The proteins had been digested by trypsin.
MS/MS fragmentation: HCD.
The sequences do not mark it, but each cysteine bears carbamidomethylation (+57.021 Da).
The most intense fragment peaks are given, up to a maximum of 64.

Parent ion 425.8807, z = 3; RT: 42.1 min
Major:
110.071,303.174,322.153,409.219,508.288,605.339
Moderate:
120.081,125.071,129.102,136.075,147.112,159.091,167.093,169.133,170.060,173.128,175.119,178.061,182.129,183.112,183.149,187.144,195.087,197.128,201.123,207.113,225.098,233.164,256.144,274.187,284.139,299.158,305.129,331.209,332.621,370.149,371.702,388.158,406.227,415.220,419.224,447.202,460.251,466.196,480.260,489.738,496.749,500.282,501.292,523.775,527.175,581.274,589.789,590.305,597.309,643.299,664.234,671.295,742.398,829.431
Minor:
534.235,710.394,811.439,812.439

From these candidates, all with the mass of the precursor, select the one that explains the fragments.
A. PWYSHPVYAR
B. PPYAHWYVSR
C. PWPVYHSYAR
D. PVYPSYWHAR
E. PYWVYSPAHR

(A)

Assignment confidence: 0.99
Fragment matches: 110.071 = Imm-H, 136.075 = Imm-Y, 159.091 = Imm-W, 169.133 = internal PV-CO, 175.119 = y(1), 197.128 = internal PV, 225.098 = internal SH, 256.144 = a(2), 284.139 = b(2), 303.174 = y(5) 2+, 370.149 = internal YSH-H2O, 371.702 = y(6) 2+, 388.158 = internal YSH, 409.219 = y(3), 415.220 = y(7) 2+, 447.202 = b(3), 496.749 = y(8) 2+, 508.288 = y(4), 534.235 = b(4), 581.274 = y(9)-NH3 2+, 589.789 = y(9) 2+, 605.339 = y(5), 643.299 = a(5), 671.295 = b(5), 742.398 = y(6), 829.431 = y(7)